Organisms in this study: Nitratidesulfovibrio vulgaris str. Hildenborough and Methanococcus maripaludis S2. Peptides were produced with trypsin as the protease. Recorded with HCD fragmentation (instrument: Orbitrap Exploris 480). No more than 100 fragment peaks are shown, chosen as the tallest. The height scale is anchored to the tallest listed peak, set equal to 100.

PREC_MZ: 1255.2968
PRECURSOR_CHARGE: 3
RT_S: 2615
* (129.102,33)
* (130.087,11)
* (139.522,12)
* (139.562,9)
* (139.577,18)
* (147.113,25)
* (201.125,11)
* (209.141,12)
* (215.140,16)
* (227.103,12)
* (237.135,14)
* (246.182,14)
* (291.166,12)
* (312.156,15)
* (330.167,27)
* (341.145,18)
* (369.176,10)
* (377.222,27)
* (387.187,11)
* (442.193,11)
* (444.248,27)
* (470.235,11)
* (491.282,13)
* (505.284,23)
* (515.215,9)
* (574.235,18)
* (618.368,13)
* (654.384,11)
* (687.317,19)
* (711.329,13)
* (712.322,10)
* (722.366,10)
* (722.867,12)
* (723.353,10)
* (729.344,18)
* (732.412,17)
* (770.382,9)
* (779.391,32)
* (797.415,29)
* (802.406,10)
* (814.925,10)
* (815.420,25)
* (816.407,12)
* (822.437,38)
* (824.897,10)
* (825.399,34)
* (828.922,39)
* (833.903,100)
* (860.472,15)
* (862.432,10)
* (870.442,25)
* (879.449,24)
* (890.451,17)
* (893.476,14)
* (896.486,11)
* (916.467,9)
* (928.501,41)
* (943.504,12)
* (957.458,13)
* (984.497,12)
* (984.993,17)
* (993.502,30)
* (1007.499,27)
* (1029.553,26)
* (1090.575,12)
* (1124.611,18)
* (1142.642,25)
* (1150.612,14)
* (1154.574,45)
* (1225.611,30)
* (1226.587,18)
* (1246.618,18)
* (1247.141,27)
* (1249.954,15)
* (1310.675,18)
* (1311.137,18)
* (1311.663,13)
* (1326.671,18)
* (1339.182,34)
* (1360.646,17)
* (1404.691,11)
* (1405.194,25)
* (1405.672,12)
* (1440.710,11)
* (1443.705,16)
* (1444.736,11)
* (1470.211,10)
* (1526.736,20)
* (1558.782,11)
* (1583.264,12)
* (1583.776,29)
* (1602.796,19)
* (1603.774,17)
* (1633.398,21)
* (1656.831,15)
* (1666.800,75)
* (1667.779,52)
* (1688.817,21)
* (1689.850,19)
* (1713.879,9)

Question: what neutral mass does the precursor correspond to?
A neutral mass of 3762.869 Da follows from (m/z − 1.00728) × 3.

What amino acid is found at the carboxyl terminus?
Lysine (K).

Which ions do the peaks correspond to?
y1-H2O	129.102
y1-NH3	130.087
y1	147.113
b2	201.125
y2	246.182
b3-H2O	312.156
b3	330.167
int(PEN)	341.145
y3	377.222
int(TIDG)	387.187
int(PENT)	442.193
y4	505.284
y5	618.368
y6	732.412
b14-NH3++	770.382
b7-NH3	797.415
y14-H2O++	824.897
y14-NH3++	825.399
y14++	833.903
y7	860.472
b16-NH3++	870.442
y15++	890.451
y8-CH4SO	943.504
b18-NH3++	984.497
b18-NH3++ M+1	984.993
y8	1007.499
y9-CH4SO	1090.575
y9	1154.574
y10	1225.611
y11	1326.671
y12	1440.710
b26-H2O++	1443.705
y14-CH4SO	1602.796
y14	1666.800

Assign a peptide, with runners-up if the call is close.
ISEENLKITIDGENVTLDLPENTAFM[Oxidation]QNLQMVK - 99%
Likely interfering peptide: RTPDVLDVWYDSGLAPYASIGSK, charge 2, m/z 1255.64; its peaks: y3 291.166, b4 470.235, y5 491.282, y8 822.437, y9 893.476, b8 896.486, y12 1150.612